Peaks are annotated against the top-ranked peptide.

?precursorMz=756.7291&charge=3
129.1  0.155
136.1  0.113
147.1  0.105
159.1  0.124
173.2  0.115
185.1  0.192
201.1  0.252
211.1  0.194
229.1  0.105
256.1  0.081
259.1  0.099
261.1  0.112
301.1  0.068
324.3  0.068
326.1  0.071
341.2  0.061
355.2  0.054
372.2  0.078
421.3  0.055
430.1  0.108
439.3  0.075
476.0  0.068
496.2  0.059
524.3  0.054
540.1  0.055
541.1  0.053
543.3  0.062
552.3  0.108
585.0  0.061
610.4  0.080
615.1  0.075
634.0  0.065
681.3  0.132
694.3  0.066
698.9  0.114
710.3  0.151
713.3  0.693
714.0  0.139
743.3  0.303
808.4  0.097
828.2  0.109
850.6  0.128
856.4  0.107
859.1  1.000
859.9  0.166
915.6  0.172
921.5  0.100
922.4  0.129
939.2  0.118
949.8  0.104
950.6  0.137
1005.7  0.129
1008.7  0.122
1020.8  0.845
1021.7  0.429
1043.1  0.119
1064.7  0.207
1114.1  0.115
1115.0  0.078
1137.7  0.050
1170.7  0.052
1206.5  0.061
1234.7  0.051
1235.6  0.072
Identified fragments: 147.1: y1, 261.1: y2, 808.4: y7, 710.3: y12^2, 859.1: y15^2, 915.6: y16^2, 1020.8: y18^2, 713.3: y19^3, 229.1: b2, 326.1: b3, 439.3: b4, 552.3: b5, 129.1: y1-18, 211.1: b2-18, 421.3: b4-18, 201.1: a2
Best hit: MPPLIPAEVDKIRECISDNK
ID confidence: high, 90%
Formula: C98H166N26O31S2
Error: +0.0 ppm
Intensity explained: 45%
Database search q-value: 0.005
From protein: Microtubule-actin cross-linking factor 1, isoforms 6/7 (Macf1, Q69ZZ9)

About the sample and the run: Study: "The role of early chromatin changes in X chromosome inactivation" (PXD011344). The sample was taken from Mus musculus. Digestion of the proteins employed trypsin. Acquired on Orbitrap Fusion with HCD. Fragment tolerance: 0.5 m/z.